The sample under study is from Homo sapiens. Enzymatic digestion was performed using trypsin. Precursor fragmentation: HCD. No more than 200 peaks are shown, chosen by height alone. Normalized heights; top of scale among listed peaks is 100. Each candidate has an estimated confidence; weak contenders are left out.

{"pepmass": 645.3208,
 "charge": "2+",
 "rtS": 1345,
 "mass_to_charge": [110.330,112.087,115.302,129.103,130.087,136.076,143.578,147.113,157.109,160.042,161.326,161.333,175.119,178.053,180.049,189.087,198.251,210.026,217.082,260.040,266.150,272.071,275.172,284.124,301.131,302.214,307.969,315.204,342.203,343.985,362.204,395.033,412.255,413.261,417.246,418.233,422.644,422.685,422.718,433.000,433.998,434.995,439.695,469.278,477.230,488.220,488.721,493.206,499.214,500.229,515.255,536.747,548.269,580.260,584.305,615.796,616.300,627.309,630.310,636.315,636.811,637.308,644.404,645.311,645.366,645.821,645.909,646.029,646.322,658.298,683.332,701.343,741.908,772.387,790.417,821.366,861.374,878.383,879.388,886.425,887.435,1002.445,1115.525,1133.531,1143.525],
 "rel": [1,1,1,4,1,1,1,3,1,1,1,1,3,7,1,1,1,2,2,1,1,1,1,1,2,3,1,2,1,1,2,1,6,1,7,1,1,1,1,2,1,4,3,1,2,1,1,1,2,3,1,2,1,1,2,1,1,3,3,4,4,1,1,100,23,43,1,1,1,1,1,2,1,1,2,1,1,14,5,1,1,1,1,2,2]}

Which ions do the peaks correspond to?
Imm-R-NH3 at 112.087 | y1-H2O at 129.103 | y1-NH3 at 130.087 | Imm-Y at 136.076 | y1 at 147.113 | internal PPA at 266.150 | y3 at 315.204 | y4 at 412.255 | y4+i at 413.261 | b8²⁺ at 439.695 | y5 at 469.278 | b9²⁺ at 488.220 | b9²⁺+i at 488.721 | b4 at 500.229 | b10²⁺ at 536.747 | precursor-H2O²⁺ at 636.315 | precursor-NH3²⁺ at 636.811 | precursor-NH3²⁺+i at 637.308 | b6 at 658.298 | y8 at 790.417 | b7 at 821.366 | b8 at 878.383 | b8+i at 879.388 | y11-H2O at 1115.525 | y11 at 1133.531 | b11 at 1143.525

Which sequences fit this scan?
#1 RPMDGTYGPPAK - 0.99

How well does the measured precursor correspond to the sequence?
The error is +2.8 ppm relative to the theoretical m/z of 645.3190.

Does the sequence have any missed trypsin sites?
No missed cleavages.

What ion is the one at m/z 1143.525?
For m/z 1143.525, the assignment is b11: the first 11 residues (RPMDGTYGPPA), charge 1+.